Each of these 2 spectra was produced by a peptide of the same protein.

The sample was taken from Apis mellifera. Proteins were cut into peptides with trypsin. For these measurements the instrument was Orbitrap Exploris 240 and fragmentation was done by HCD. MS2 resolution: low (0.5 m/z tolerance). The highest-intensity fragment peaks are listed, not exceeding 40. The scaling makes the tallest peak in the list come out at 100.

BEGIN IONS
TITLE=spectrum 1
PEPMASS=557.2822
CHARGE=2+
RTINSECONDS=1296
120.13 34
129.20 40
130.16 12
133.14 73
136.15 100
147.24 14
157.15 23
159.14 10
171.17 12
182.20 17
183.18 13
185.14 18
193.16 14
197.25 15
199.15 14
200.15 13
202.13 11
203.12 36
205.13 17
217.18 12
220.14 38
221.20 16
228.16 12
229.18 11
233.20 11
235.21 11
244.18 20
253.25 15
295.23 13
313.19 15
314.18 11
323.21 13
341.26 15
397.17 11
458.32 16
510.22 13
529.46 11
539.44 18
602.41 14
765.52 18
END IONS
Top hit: KVLGFGYESN
P(correct): 0.99
Fragment assignments: imm. F (120.13) | y1 (133.14) | imm. Y (136.15) | y2-18 (202.13) | y2-17 (203.12) | y2 (220.14) | b2 (228.16) | b3-18 (323.21) | b3 (341.26) | b6 (602.41) | b7 (765.52)

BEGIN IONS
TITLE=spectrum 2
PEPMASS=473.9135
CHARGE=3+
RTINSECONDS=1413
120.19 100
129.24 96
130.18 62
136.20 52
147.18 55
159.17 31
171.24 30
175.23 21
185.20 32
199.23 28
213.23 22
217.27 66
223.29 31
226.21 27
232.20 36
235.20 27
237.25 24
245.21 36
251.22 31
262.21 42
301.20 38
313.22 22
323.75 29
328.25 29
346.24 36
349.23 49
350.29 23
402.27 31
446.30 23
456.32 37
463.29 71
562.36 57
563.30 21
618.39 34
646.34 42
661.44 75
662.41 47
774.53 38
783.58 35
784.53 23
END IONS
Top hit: PFTYHIVVNSDK
P(correct): 0.99
Fragment assignments: imm. F (120.19) | imm. Y (136.20) | y1 (147.18) | y3^2 (175.23) | a2 (217.27) | y4^2 (232.20) | b2 (245.21) | y2 (262.21) | b5^2 (323.75) | b3-18 (328.25) | b3 (346.24) | y3 (349.23) | y4-17 (446.30) | y8^2 (456.32) | y4 (463.29) | y5 (562.36) | y5 13C (563.30) | b5 (646.34) | y6 (661.44) | y7 (774.53)

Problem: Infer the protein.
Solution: Hexamerin 70b (Hex70b, Q6J4Q1).

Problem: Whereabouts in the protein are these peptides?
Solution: KVLGFGYESN (386-395), PFTYHIVVNSDK (497-508).

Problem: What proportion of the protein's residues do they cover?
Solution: Coverage: 22 of 683 residues, 3%.